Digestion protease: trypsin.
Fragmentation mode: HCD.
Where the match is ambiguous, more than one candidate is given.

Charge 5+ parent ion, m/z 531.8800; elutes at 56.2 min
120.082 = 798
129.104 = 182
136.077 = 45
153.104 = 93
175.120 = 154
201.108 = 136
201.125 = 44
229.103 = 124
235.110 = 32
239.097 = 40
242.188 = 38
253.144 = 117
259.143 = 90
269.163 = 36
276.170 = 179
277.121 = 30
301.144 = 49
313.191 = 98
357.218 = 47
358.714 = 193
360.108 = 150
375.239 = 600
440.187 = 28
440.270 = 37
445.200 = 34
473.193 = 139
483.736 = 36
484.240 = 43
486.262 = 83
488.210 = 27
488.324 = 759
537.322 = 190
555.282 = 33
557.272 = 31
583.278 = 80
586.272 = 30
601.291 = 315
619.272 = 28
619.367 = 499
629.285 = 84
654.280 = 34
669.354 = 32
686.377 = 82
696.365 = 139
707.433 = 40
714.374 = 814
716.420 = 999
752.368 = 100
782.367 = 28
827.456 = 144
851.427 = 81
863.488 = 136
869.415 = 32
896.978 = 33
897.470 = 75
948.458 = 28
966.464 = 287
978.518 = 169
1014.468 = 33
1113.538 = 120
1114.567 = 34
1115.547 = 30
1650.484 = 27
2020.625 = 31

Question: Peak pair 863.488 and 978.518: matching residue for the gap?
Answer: Gap 115.030: aspartate (D), residue mass 115.027.

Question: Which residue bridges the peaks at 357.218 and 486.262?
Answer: A difference of 129.044 is observed; it matches glutamate (E), residue mass 129.043.

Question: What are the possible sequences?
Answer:
1. LKDEDLLPSKYFEVDFPMIVTR: 90%

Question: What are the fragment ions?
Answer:
175.120,y_1+
276.170,y_2+
375.239,y_3+
488.324,y_4+
619.367,y_5+
716.420,y_6+
358.714,y_6++
863.488,y_7+
978.518,y_8+
242.188,b_2+
357.218,b_3+
486.262,b_4+
601.291,b_5+
714.374,b_6+
827.456,b_7+
259.143,y_2-NH3+
583.278,b_5-H2O+
696.365,b_6-H2O+
686.377,a_6+
201.108,internal PM-CO
201.125,internal VT
229.103,internal PM
277.121,internal FE
313.191,internal PSK
360.108,internal DED
440.187,internal YFE
473.193,internal DEDL
752.368,internal PSKYFE
120.082,imm(F)
136.077,imm(Y)